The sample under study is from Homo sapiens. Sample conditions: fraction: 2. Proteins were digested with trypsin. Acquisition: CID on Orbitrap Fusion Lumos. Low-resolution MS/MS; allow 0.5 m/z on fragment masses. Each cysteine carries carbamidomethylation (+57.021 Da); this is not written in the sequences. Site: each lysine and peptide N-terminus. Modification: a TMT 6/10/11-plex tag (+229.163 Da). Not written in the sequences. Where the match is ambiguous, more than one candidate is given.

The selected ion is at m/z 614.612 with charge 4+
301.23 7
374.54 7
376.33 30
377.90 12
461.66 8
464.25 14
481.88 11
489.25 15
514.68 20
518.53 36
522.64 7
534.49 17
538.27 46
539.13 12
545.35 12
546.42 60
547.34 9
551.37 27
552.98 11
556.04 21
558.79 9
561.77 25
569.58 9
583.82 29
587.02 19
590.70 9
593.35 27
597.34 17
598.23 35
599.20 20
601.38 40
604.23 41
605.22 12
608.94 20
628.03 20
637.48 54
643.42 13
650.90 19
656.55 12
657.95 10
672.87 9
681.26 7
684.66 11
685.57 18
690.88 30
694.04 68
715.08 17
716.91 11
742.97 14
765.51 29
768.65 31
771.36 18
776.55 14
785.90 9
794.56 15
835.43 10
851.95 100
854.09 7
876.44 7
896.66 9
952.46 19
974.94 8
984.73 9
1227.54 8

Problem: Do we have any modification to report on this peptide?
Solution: No.

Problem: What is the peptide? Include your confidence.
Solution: FLDKLPQQTGDHAGIK [99%]

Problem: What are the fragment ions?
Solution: 376.33 = y(1)+; 377.90 = y(5)++; 481.88 = b(4)++; 489.25 = y(2)+; 514.68 = y(8)++; 538.27 = b(5)++; 546.42 = y(3)+; 547.34 = y(3)+ isotope; 587.02 = b(6)++; 637.48 = b(13)+++; 690.88 = y(11)++; 694.04 = y(15)+++ or b(15)+++; 715.08 = b(8)++; 765.51 = b(9)++; 851.95 = b(11)++

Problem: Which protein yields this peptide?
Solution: Stimulator of interferon genes protein (STING1, Q86WV6), residues 221 to 236.

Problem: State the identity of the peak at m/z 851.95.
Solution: The identity of the m/z 851.95 peak is b(11)++: the first 11 residues (FLDKLPQQTGD), charge 2+.

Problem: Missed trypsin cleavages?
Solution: 1 altogether: after K4.

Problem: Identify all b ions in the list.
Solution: b4, b5, b6, b8, b9, b11 and b13.